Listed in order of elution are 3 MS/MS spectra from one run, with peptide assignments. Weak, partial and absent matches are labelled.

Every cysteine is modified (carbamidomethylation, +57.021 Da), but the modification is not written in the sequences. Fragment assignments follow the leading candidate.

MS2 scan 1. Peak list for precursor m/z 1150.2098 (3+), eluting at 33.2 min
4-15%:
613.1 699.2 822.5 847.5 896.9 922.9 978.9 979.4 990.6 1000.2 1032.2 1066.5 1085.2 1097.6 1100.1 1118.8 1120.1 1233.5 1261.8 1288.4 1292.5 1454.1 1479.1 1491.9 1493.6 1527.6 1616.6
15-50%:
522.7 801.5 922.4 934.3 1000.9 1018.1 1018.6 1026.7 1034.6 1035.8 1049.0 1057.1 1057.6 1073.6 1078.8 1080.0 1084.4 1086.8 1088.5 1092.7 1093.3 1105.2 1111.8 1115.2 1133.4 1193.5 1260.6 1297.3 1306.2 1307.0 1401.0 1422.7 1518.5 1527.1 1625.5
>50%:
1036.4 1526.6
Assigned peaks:
1526.6  y29++
1018.6  y29+++
1306.2  y25++
522.7  y9++
801.5  y7
1193.5  y23++ or b24-H2O++
934.3  b9
1260.6  y11
978.9  y19++
1261.8  y11 13C
1491.9  b14
Best candidate: KAPVPQSEPEEVSLSSSSSSSSSENEGNEPTRK picked at isotope +1, 90%

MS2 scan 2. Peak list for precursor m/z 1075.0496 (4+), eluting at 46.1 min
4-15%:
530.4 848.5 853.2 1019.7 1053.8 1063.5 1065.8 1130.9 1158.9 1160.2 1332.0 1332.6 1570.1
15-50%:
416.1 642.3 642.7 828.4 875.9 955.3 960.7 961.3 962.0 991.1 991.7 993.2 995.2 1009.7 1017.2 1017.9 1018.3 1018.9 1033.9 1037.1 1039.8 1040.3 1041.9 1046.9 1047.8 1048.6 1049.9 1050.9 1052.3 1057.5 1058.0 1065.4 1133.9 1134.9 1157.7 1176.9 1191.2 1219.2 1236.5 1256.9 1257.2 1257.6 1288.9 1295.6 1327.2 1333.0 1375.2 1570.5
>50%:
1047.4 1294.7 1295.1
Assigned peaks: -
Best candidate: no reliable match

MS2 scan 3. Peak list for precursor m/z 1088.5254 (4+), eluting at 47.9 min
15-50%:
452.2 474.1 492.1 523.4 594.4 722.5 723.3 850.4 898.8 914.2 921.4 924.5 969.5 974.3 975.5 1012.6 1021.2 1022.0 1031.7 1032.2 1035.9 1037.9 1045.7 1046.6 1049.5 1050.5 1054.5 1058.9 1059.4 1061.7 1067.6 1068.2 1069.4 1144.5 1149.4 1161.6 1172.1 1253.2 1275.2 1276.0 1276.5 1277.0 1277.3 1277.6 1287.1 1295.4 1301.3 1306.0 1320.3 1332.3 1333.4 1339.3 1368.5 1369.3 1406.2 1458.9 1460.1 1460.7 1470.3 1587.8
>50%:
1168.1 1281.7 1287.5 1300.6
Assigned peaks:
492.1  b5
850.4  y8
1287.1  y33+++
594.4  y6
474.1  b5-H2O
898.8  y23+++
914.2  y16++
1049.5  y10
452.2  y4
1149.4  y29+++
921.4  y9
722.5  y7
1320.3  y34+++
523.4  y5
Best candidate: TM(ox)SGVPTNTYYNLQAQQQLQLQHQQQQQQAQQAAGGYR picked at isotope +1, 45% or TM(ox)SGVPTNTYYNLQAQ(deam)QQLQLQHQQQQQQAQQAAGGYR, 10% or TM(ox)SGVPTNTYYNLQAQQ(deam)QLQLQHQQQQQQAQQAAGGYR, 5% or TM(ox)SGVPTNTYYNLQAQQQ(deam)LQLQHQQQQQQAQQAAGGYR, 5%

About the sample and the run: The origin of the sample is Arabidopsis thaliana. The study searches for proteins interacting with ARGONAUTE 1 (AGO1) in Arabidopsis seedlings grown under copper deficiency or copper sufficiency. Twin-Strep-tagged AGO1 complexes from independent transgenic lines were affinity purified and identified by tandem MS, with a TST-GFP line as a control for nonspecific binding. Seedlings grown 12 days on Cu-sufficient or Cu-deficient plates; TST-AGO1 complexes purified on Strep-Tactin XT; short SDS-PAGE, in-gel trypsin digestion, C18 desalting; nanoLC C18 60 min gradient, Orbitrap Fusion positive DDA Top50 with CID ion-trap MS/MS. Conditions of this sample: strain: Col-0; material: seedlings; time: 12 days growth; extract: Strep-Tactin affinity purification of TST-AGO1 complexes. Protein digestion was performed with trypsin. Fragmentation was carried out by CID, with Orbitrap Fusion as the instrument. Fragment m/z values are accurate only to about 0.5.